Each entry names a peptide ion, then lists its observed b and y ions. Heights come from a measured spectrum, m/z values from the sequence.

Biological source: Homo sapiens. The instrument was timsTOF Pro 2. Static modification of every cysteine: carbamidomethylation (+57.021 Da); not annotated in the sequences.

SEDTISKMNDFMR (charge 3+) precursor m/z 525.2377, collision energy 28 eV
(306.159 0.098)(y2+)  (332.109 0.294)(b3+)  (433.157 0.108)(b4+)  (453.228 0.579)(y3+)  (471.220 0.118)(y7++)
(514.736 0.490)(y8++)  (568.255 0.510)(y4+)  (571.278 0.108)(y9++)  (621.802 0.716)(y10++)  (633.273 0.118)(b6+)
(679.316 0.480)(y11++)  (682.298 0.490)(y5+)  (761.368 0.118)(b7+)  (813.338 1.000)(y6+)  (941.433 0.598)(y7+)
(1028.465 0.314)(y8+)

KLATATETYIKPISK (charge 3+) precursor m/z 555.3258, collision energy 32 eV
(234.145 0.220)(y2+)  (293.682 0.840)(b6++)  (313.223 0.120)(b3+)  (347.229 0.470)(y3+)  (414.271 0.100)(b4+)
(444.282 1.000)(y4+)  (475.289 0.300)(y8++)  (485.308 0.270)(b5+)  (490.258 0.700)(b9++)  (539.811 0.210)(y9++)
(572.377 0.480)(y5+)  (586.356 0.250)(b6+)  (590.335 0.690)(y10++)  (625.853 0.210)(y11++)  (659.374 0.230)(b12++)
(685.461 0.110)(y6+)  (711.896 0.100)(y13++)  (715.398 0.100)(b7+)  (816.446 0.400)(b8+)  (848.524 0.510)(y7+)
(949.572 0.670)(y8+)  (979.509 0.560)(b9+)  (1078.614 0.250)(y9+)  (1092.594 0.280)(b10+)  (1179.662 0.100)(y10+)
(1250.699 0.360)(y11+)  (1351.747 0.200)(y12+)

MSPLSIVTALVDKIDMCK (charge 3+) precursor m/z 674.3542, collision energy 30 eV
(219.080 0.670)(b2+)  (429.217 0.557)(b4+)  (438.184 0.464)(y3+)  (504.746 0.299)(y8++)  (553.211 0.103)(y4+)
(561.288 0.567)(y9++)  (596.807 0.278)(y10++)  (647.331 0.423)(y11++)  (666.295 0.227)(y5+)  (696.865 0.289)(y12++)
(753.407 0.217)(y13++)  (794.390 0.103)(y6+)  (796.923 1.000)(y14++)  (853.465 0.474)(y15++)  (901.991 0.495)(y16++)
(909.417 0.309)(y7+)  (945.507 0.680)(y17++)  (1192.606 0.103)(y10+)  (1293.654 0.103)(y11+)  (1392.723 0.103)(y12+)

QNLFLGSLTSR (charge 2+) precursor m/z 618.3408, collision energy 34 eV
(243.109 0.297)(b2+)  (262.151 0.052)(y2+)  (356.193 0.406)(b3+)  (363.199 0.115)(y3+)  (476.283 0.271)(y4+)
(563.315 0.125)(y5+)  (616.345 0.172)(b5+)  (620.336 1.000)(y6+)  (733.420 0.458)(y7+)  (880.489 0.474)(y8+)
(993.573 0.323)(y9+)  (1107.616 0.250)(y10+)

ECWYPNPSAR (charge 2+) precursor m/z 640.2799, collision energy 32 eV
(290.081 0.546)(b2+)  (333.188 0.516)(y3+)  (430.241 0.454)(y4+)  (476.160 0.113)(b3+)  (544.284 0.330)(y5+)
(641.337 1.000)(y6+)  (804.400 0.124)(y7+)  (990.479 0.124)(y8+)

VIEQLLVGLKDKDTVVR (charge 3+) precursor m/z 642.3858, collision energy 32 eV
(213.160 1.000)(b2+)  (416.730 0.658)(y7++)  (470.261 0.274)(b4+)  (474.303 0.548)(y4+)  (537.319 0.493)(y9++)
(565.830 0.658)(y10++)  (589.330 0.315)(y5+)  (615.364 0.658)(y11++)  (671.906 0.644)(y12++)  (696.429 0.616)(b6+)
(717.425 0.301)(y6+)  (792.478 0.753)(y14++)  (832.452 0.137)(y7+)  (856.999 0.438)(y15++)  (913.541 0.301)(y16++)
(960.547 0.548)(y8+)  (1229.721 0.589)(y11+)  (1342.805 0.137)(y12+)

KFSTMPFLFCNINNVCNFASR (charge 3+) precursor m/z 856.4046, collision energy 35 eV
(262.151 0.124)(y2+)  (276.171 0.052)(b2+)  (333.188 0.446)(y3+)  (346.675 0.316)(b6++)  (363.203 0.171)(b3+)
(377.669 0.715)(y6++)  (420.210 0.404)(b7++)  (427.203 0.311)(y7++)  (464.250 0.155)(b4+)  (476.752 0.130)(b8++)
(480.257 0.451)(y4+)  (484.224 0.518)(y8++)  (541.246 0.373)(y9++)  (550.286 0.373)(b9++)  (594.299 0.643)(y5+)
(595.291 0.855)(b5+)  (597.788 0.244)(y10++)  (630.301 0.290)(b10++)  (654.809 0.275)(y11++)  (687.323 0.218)(b11++)
(734.825 0.244)(y12++)  (743.865 0.301)(b12++)  (754.330 0.772)(y6+)  (800.886 0.415)(b13++)  (808.359 0.249)(y13++)
(839.412 0.197)(b7+)  (853.398 0.383)(y7+)  (857.908 0.306)(b14++)  (864.901 0.347)(y14++)  (907.442 0.306)(b15++)
(952.496 0.482)(b8+)  (967.441 0.326)(y8+)  (986.961 0.389)(y16++)  (987.457 0.383)(b16++)  (1052.482 0.130)(y17++)
(1081.484 1.000)(y9+)  (1099.564 0.544)(b9+)  (1118.013 0.295)(b18++)  (1146.522 0.270)(y19++)  (1194.568 0.114)(y10+)
(1220.056 0.057)(y20++)  (1259.595 0.052)(b10+)  (1308.611 0.104)(y11+)  (1373.638 0.140)(b11+)  (1468.642 0.109)(y12+)
(1486.722 0.114)(b12+)  (1600.765 0.052)(b13+)  (1615.710 0.052)(y13+)

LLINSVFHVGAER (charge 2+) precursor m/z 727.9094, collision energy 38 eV
(531.289 1.000)(y5+)  (668.347 0.256)(y6+)  (815.416 0.282)(y7+)  (914.484 0.282)(y8+)  (1001.516 0.846)(y9+)
(1080.620 0.333)(b10+)

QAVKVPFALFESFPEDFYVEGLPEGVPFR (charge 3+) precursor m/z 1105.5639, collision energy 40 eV
(401.216 0.387)(y7++)  (419.240 1.000)(y3+)  (477.792 0.774)(b9++)  (600.325 0.403)(y11++)  (704.373 0.177)(y6+)
(801.425 0.403)(y7+)  (925.952 0.661)(y16++)  (954.577 0.645)(b9+)  (1100.573 0.564)(y10+)  (1108.059 0.323)(b19++)
(1172.580 0.661)(b20++)  (1199.642 0.323)(y11+)  (1257.633 0.161)(b22++)  (1362.705 0.371)(y12+)  (1561.841 0.677)(b14+)